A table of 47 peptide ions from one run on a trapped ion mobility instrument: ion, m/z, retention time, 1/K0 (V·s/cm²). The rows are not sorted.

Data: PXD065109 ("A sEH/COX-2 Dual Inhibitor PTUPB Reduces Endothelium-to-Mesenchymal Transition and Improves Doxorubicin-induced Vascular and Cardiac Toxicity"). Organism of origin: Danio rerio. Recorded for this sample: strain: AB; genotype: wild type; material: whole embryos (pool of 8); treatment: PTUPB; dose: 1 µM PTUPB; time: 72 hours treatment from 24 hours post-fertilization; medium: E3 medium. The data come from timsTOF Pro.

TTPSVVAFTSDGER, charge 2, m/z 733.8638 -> 1/K0 0.971, RT 54.5 min
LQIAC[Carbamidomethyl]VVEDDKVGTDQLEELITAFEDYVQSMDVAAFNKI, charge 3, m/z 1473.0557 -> 1/K0 1.177, RT 69.5 min
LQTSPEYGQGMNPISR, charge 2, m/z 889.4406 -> 1/K0 1.055, RT 50.3 min
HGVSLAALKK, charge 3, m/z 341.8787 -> 1/K0 0.674, RT 25.3 min
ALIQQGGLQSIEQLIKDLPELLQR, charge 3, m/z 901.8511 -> 1/K0 0.980, RT 69.5 min
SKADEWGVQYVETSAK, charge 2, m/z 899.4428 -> 1/K0 1.092, RT 63.5 min
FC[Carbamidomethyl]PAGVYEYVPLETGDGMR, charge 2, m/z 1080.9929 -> 1/K0 1.171, RT 66.4 min
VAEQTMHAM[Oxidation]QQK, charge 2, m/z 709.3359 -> 1/K0 0.979, RT 17.5 min
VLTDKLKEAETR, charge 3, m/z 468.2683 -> 1/K0 0.760, RT 25.8 min
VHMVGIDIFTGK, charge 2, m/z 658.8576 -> 1/K0 0.925, RT 68.2 min
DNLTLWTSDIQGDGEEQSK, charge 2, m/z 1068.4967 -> 1/K0 1.160, RT 57.2 min
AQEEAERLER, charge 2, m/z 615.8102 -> 1/K0 0.909, RT 19.6 min
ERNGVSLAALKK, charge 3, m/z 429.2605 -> 1/K0 0.735, RT 26.3 min
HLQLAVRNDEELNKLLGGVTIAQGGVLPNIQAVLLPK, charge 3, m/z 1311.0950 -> 1/K0 1.233, RT 69.4 min
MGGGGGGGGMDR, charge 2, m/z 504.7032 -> 1/K0 0.776, RT 16.4 min
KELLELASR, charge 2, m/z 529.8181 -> 1/K0 0.837, RT 31.8 min
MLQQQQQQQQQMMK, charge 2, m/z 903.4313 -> 1/K0 1.055, RT 24.8 min
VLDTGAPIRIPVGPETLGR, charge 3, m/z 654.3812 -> 1/K0 0.819, RT 67.9 min
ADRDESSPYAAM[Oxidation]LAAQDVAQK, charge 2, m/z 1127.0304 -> 1/K0 1.194, RT 57.7 min
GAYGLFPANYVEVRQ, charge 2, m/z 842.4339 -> 1/K0 1.049, RT 66.5 min
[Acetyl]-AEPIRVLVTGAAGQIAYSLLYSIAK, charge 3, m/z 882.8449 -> 1/K0 1.126, RT 70.0 min
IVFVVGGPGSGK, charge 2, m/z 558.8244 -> 1/K0 0.851, RT 60.2 min
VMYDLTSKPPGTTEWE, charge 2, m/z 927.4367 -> 1/K0 1.078, RT 58.7 min
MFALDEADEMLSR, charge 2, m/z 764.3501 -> 1/K0 0.968, RT 67.4 min
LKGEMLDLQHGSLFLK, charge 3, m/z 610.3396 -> 1/K0 0.855, RT 68.5 min
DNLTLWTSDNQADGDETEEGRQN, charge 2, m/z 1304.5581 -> 1/K0 1.236, RT 51.5 min
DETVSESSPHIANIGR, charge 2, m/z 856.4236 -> 1/K0 1.049, RT 57.4 min
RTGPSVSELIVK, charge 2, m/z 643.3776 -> 1/K0 0.921, RT 67.8 min
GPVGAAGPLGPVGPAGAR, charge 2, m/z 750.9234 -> 1/K0 0.985, RT 56.0 min
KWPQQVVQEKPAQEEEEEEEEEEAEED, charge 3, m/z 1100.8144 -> 1/K0 0.987, RT 59.9 min
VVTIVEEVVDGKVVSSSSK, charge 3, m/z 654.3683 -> 1/K0 0.919, RT 67.8 min
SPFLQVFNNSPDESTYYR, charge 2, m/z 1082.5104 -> 1/K0 1.161, RT 66.9 min
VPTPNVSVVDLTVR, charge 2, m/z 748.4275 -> 1/K0 0.978, RT 63.1 min
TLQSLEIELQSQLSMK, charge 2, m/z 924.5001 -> 1/K0 1.091, RT 67.6 min
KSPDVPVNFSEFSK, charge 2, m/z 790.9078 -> 1/K0 0.989, RT 67.6 min
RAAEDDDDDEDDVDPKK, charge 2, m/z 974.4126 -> 1/K0 1.062, RT 18.4 min
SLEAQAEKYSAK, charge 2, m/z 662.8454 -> 1/K0 0.985, RT 24.9 min
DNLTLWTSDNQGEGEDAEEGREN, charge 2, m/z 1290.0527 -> 1/K0 1.248, RT 51.8 min
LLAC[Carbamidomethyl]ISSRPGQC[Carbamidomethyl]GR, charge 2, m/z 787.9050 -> 1/K0 1.060, RT 64.3 min
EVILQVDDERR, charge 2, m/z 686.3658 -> 1/K0 0.943, RT 62.8 min
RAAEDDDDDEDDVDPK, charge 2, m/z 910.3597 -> 1/K0 1.031, RT 19.4 min
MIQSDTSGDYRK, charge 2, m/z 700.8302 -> 1/K0 0.953, RT 20.1 min
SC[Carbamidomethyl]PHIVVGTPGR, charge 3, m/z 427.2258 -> 1/K0 0.729, RT 26.9 min
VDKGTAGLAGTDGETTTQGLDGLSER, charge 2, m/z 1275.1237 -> 1/K0 1.242, RT 59.3 min
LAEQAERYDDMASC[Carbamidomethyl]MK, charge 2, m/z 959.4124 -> 1/K0 1.116, RT 60.0 min
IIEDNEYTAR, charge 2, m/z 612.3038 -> 1/K0 0.886, RT 25.8 min
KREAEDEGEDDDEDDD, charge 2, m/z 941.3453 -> 1/K0 1.037, RT 15.6 min